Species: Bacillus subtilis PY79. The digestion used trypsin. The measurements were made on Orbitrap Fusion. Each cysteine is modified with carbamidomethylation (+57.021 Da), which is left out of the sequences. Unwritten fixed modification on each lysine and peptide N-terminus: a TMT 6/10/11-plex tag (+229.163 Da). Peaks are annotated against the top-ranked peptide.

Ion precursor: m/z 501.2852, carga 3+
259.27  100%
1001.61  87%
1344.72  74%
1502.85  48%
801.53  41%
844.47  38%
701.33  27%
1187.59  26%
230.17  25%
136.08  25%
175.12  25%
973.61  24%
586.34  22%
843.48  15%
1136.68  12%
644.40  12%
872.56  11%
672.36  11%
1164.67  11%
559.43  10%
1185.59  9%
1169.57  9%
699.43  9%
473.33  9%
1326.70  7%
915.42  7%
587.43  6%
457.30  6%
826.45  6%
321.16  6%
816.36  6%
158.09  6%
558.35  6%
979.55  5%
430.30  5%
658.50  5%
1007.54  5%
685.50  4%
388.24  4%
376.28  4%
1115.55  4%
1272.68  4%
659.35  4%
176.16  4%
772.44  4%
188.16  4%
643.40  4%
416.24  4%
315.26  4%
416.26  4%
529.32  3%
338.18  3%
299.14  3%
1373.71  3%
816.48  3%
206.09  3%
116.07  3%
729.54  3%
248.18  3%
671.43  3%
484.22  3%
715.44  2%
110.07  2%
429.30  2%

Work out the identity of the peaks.
1001.61 (b5), 801.53 (b3), 701.33 (y5), 230.17 (cleaved tag), 136.08 (imm(Y)), 175.12 (y1), 973.61 (a5), 1136.68 (a6), 872.56 (b4), 1164.67 (b6), 559.43 (a1), 915.42 (y7), 587.43 (b1), 321.16 (y2-NH3), 816.36 (y6), 158.09 (y1-NH3), 658.50 (a2), 338.18 (y2), 484.22 (y3-NH3)

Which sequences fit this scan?
1. KVDAEYYR - 0.99

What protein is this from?
Protein CotJB (cotJB, Q45537), residues 4 to 11.